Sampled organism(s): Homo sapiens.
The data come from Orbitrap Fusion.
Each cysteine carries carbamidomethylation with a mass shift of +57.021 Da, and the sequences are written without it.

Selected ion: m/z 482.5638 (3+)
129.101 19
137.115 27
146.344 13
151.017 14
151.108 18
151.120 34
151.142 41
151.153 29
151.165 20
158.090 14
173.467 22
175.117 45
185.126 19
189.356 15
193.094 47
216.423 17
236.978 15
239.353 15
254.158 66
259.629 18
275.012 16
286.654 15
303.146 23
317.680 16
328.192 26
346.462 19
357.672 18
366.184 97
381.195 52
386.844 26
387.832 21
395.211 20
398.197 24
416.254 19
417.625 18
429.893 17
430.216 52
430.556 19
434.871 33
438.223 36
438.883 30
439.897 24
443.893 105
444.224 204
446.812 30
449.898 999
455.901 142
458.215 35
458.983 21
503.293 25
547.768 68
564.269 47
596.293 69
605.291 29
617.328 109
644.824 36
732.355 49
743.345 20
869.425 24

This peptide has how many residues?
12 amino acid residues.

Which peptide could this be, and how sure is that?
RPS[+79.9663]RHDNSAIGR (99%)

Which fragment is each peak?
449.898  prec-H3PO4+++
617.328  y6
366.184  b6-H3PO4++
596.293  y11-H3PO4++
547.768  y10-H3PO4++
254.158  b2
732.355  y7
175.117  y1
328.192  y3-NH3
503.293  y5
869.425  y8
185.126  int(AI)
416.254  y4
158.090  y1-NH3

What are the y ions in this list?
y1, y4, y5, y6, y7 and y8.

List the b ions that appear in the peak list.
b2.